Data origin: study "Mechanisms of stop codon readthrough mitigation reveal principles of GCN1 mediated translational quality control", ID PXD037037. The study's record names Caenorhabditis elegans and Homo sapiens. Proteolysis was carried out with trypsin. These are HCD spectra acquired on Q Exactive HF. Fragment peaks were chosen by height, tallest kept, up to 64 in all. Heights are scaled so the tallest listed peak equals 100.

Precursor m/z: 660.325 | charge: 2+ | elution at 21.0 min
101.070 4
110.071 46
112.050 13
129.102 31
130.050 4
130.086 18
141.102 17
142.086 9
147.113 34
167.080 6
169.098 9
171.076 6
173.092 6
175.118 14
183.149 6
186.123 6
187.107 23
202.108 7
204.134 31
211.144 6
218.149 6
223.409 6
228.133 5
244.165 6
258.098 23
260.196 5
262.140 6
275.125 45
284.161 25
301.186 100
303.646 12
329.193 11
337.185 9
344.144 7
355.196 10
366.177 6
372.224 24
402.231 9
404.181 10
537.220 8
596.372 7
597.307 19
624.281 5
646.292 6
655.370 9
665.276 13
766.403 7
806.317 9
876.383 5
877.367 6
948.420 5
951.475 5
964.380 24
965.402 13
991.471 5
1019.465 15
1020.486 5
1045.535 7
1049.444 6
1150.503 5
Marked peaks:
y(1)+	147.113
y(2)+	204.134
y(3)+	301.186
y(4)+	372.224
y(7)+	655.370
y(10)+	1045.535
b(2)+	275.125
b(4)+	537.220
b(5)+	665.276
b(8)+	948.420
b(9)+	1019.465
y(1)-H2O+	129.102
y(1)-NH3+	130.086
y(2)-H2O+	186.123
y(2)-NH3+	187.107
y(3)-NH3+	284.161
y(4)-NH3+	355.196
y(8)-NH3+	766.403
b(3)-H2O+	404.181
a(9)+	991.471
int AP-CO	141.102
int AP	169.098
Imm-Q	101.070
Imm-H	110.071
Hits: {"HHFDQPSVAPGK": "99%"}
Modifications: none | Molecular formula: C59H86N18O17 | Calculated mass: 1318.6418 Da | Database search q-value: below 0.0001 | Source protein: Cilia- and flagella-associated protein 97 (CFAP97, Q9P2B7) | Species: Homo sapiens | Precursor neutral mass: 1318.635 Da